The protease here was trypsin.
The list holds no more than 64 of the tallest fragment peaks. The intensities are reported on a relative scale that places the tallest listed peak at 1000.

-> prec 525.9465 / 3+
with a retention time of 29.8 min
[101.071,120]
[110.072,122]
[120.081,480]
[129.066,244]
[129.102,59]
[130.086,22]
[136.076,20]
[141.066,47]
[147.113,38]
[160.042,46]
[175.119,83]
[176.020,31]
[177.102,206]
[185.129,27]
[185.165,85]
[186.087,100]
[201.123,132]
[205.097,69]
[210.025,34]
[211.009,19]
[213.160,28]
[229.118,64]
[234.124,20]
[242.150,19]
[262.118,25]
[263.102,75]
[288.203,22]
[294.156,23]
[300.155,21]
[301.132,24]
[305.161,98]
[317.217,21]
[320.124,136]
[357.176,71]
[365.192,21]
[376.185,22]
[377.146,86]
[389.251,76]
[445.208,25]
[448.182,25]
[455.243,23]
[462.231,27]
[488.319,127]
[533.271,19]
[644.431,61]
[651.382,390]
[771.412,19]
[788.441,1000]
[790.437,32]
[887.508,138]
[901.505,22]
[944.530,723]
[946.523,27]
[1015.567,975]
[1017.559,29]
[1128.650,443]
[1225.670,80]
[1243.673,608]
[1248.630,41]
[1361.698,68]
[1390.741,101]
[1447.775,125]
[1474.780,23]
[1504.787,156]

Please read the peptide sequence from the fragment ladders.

Precursor neutral mass is 1574.818 Da (m/z 525.9465, charge state 3+).

Reading the y ions from the C-terminus, with water plus a proton (19.018) as the start:
y1 175.119: +156.101 = R
y2 288.203: +113.084 = L/I
y3 389.251: +101.048 = T
y4 488.319: +99.068 = V
y5 651.382: +163.063 = Y
y6 788.441: +137.059 = H
y7 887.508: +99.067 = V
y8 944.530: +57.022 = G
y9 1015.567: +71.037 = A
y10 1128.650: +113.083 = L/I
y11 1243.673: +115.023 = D
y12 1390.741: +147.068 = F
y13 1447.775: +57.034 = G
y14 1504.787: +57.012 = G
How far from the last y ion to MH+? 71.04 = A

b series, reading in from the N-terminus, initial value a proton (1.007):
b? 129.066: +128.059 = possibly Q, or A + G (order not shown)
b? 186.087: +57.021 = G
b? 448.182: +262.095 = possibly D + F, or M + M (order not shown)

Matched peptide: AGGFDLAGVHYVTLR. Calculated mass: 1574.821 Da. The masses do not tell L from I, so that choice is not read from the ladders.

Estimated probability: 0.99
Interpreted peaks: 101.071 = a2+, 110.072 = imm. H, 120.081 = imm. F, 129.066 = b2+, 136.076 = imm. Y, 175.119 = y1+, 177.102 = int GF-CO, 185.129 = int LA, 186.087 = b3+, 201.123 = int VT, 205.097 = int GF, 229.118 = int DL, 242.150 = int LAG, 262.118 = int GGF, 263.102 = int FD, 288.203 = y2+, 294.156 = int GVH, 300.155 = int DLA, 301.132 = int HY, 320.124 = int GFD, 357.176 = int DLAG, 365.192 = int AGVH, 376.185 = int FDL, 377.146 = int GGFD, 389.251 = y3+, 448.182 = b5+, 488.319 = y4+, 651.382 = y5+, 771.412 = y6-NH3+, 788.441 = y6+, 887.508 = y7+, 944.530 = y8+, 1015.567 = y9+, 1128.650 = y10+, 1225.670 = y11-H2O+, 1243.673 = y11+, 1390.741 = y12+, 1447.775 = y13+, 1504.787 = y14+